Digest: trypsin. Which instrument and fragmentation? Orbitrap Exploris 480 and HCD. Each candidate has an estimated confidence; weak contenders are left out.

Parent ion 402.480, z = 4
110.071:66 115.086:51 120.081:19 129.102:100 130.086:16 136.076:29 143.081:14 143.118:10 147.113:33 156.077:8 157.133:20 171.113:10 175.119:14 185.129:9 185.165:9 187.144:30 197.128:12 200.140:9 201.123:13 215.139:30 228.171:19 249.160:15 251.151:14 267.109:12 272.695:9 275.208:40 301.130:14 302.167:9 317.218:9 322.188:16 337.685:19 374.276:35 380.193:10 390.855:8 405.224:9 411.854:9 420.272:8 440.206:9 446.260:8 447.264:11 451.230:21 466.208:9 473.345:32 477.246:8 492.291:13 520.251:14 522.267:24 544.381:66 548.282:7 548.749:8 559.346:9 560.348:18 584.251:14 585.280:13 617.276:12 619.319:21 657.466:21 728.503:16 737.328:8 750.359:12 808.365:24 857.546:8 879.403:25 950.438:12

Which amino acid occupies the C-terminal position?
It is lysine (K).

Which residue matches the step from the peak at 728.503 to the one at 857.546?
The spacing comes out at 129.043. That corresponds to glutamate (E), residue mass 129.043.

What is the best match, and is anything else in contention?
{"AALHEPMEALAVVKK": "firm"}

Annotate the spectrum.
* 110.071 = imm. H
* 115.086 = a2
* 129.102 = y1-H2O
* 130.086 = y1-NH3
* 143.081 = b2
* 143.118 = AV-CO internal
* 147.113 = y1
* 157.133 = AL-CO internal
* 171.113 = AV internal
* 185.129 = AL internal
* 228.171 = a3
* 251.151 = LH internal
* 267.109 = HE internal
* 272.695 = y5^2+
* 275.208 = y2
* 322.188 = ALH internal
* 374.276 = y3
* 380.193 = LHE internal
* 420.272 = y8-H2O^2+
* 440.206 = b8^2+
* 451.230 = ALHE internal
* 473.345 = y4
* 477.246 = LHEP internal
* 522.267 = b5
* 544.381 = y5
* 619.319 = b6
* 657.466 = y6
* 728.503 = y7
* 750.359 = b7
* 857.546 = y8
* 879.403 = b8
* 950.438 = b9